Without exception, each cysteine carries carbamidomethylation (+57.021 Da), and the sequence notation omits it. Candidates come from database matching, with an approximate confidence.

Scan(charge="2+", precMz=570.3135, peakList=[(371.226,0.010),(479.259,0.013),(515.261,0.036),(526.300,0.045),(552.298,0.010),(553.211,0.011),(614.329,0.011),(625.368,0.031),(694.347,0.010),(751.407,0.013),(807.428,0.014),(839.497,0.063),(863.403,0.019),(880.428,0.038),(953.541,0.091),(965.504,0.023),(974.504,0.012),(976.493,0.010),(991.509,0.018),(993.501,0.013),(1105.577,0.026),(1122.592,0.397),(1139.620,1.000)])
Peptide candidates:
  WNK(hib)VHELK, 0.90
Modified residues: hydroxyisobutyrylation on K3 | Precursor error: -0.9 ppm | Bonds covered: 5 of 7 | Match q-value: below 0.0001 | Residues the ladder does not order: H5-E6, L7-K8
Marked peaks:
526.30,y4
625.37,y5
839.50,y6
953.54,y7
515.26,b3
614.33,b4
880.43,b6
371.23,y3-H2O
863.40,b6-NH3
976.49,b7-NH3
1139.62,parent

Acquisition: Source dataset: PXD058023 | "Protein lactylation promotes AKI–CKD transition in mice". Sample: Mus musculus. The sample: material: kidney. Proteolysis was carried out with trypsin. Note that the instrument was timsTOF Pro. Charge deconvolution was applied to those fragments whose charge was readable.